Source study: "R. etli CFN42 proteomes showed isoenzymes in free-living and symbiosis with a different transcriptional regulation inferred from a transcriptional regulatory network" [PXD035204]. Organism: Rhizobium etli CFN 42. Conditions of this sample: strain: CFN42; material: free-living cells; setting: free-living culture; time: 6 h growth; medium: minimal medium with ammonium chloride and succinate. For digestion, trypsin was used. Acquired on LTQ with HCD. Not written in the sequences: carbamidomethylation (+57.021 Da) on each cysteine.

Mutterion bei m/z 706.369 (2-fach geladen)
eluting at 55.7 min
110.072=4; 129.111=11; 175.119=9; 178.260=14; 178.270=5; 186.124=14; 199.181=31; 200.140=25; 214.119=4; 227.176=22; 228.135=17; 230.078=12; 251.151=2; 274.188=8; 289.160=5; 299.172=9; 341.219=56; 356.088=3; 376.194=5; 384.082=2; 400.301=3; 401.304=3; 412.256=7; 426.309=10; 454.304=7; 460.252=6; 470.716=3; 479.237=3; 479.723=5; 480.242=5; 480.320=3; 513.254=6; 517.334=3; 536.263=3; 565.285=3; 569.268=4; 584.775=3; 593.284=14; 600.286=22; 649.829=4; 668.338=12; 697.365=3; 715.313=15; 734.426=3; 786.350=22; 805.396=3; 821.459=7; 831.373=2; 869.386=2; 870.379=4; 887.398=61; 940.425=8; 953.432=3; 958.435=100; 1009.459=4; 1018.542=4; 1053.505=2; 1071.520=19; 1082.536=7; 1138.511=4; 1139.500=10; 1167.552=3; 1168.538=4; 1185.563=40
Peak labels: {"175.119": "y(1)+ +R", "289.160": "y(2)+ +N", "376.194": "y(3)+ +S", "513.254": "y(4)+ +H", "600.286": "y(5)+ +S", "715.313": "y(6)+ +D", "786.350": "y(7)+ +A", "887.398": "y(8)+ +T", "958.435": "y(9)+ +A", "479.723": "y(9)++", "1071.520": "y(10)+ +I", "536.263": "y(10)++", "1185.563": "y(11)+ +N", "593.284": "y(11)++", "649.829": "y(12)++ +I", "227.176": "b(2)+ +LI", "341.219": "b(3)+ +N", "454.304": "b(4)+ +I", "869.386": "y(8)-H2O+", "870.379": "y(8)-NH3+", "940.425": "y(9)-H2O+", "470.716": "y(9)-H2O++", "1053.505": "y(10)-H2O+", "1167.552": "y(11)-H2O+", "1168.538": "y(11)-NH3+", "584.775": "y(11)-NH3++", "1018.542": "b(10)-H2O+", "199.181": "a(2)+", "426.309": "a(4)+", "697.365": "precursor-H2O++", "200.140": "int IN-CO", "228.135": "int IN", "299.172": "int NIA", "412.256": "int INIA", "110.072": "immonium H"}
Rank 1: LINIATADSHSNR - 99%
Modifications: none
Theoretical neutral mass: 1410.7215 Da
Intensity explained: 77%
Cleavages seen: 12 of 12
From protein: Probable transcriptional regulator protein, AraC family (RHE_CH02757, Q2K6K9)
Species: Rhizobium etli
Observed mass: 1410.723 Da